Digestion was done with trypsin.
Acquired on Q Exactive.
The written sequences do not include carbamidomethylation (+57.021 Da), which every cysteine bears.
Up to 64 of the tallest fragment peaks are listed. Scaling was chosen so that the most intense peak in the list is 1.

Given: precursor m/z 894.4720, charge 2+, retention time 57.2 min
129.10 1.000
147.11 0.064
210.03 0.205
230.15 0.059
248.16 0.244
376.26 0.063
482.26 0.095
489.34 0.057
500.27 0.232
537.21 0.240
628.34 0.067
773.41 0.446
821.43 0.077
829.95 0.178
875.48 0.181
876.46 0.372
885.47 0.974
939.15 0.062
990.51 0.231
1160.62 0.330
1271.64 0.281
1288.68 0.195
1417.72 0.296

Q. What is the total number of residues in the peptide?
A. Peptide length = 15 residues.

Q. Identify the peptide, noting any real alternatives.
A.
#1 ELKEQGLDEEQLKTK	secure

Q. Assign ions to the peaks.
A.
129.10,y1-H2O
147.11,y1
230.15,y2-H2O
248.16,y2
376.26,y3
482.26,b4-H2O
489.34,y4
500.27,b4
628.34,b5
773.41,y13²⁺
821.43,b14²⁺
829.95,y14²⁺
875.48,y7
885.47,p-H2O²⁺
990.51,y8
1160.62,y10
1271.64,y11-NH3
1288.68,y11
1417.72,y12

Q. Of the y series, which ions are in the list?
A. y1, y2, y3, y4, y7, y8, y10, y11, y12, y13 and y14.